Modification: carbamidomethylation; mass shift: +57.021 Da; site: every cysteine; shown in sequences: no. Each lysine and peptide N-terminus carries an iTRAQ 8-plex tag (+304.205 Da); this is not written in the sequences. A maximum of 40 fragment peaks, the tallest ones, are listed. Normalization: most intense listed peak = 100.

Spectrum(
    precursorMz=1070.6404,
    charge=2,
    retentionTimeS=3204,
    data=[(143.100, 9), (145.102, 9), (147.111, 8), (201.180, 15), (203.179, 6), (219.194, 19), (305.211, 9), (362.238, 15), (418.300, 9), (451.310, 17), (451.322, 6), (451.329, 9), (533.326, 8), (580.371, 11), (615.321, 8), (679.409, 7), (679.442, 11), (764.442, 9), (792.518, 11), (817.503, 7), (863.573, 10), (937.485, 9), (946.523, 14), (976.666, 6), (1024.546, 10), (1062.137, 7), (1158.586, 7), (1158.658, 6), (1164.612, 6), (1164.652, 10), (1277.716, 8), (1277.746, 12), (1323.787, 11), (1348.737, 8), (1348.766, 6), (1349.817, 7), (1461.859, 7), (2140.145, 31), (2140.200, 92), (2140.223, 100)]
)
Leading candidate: GPGTSIEFALAIVEK
Match confidence: 99%
Chemical formula: C84[13C]14H162N22[15N]2O28; Error: +12.2 ppm; Cleavages seen: 9 of 14; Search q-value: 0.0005; Precursor neutral mass: 2139.266 Da; Order not fixed by the main ion series: P2-I6, F8-A9
Fragment ions:
m/z 451.322: y1 +K
m/z 580.371: y2 +E
m/z 679.442: y3 +V
m/z 792.518: y4 +I
m/z 863.573: y5 +A
m/z 1323.787: y9
m/z 362.238: b1 +G
m/z 946.523: b7
m/z 1164.612: b9 +FA
m/z 1277.716: b10 +L
m/z 1348.737: b11 +A
m/z 1461.859: b12 +I
m/z 1062.137: precursor-NH3++

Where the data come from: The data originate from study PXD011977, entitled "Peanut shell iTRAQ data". The sample under study is from Arachis hypogaea. Recorded for this sample: run type: fraction series; material: shell; extract: high-pH reversed-phase peptide fraction; itraq channels: mixed treatment conditions. Digestion protease: trypsin. Measurements were performed with TripleTOF 5600 as the instrument.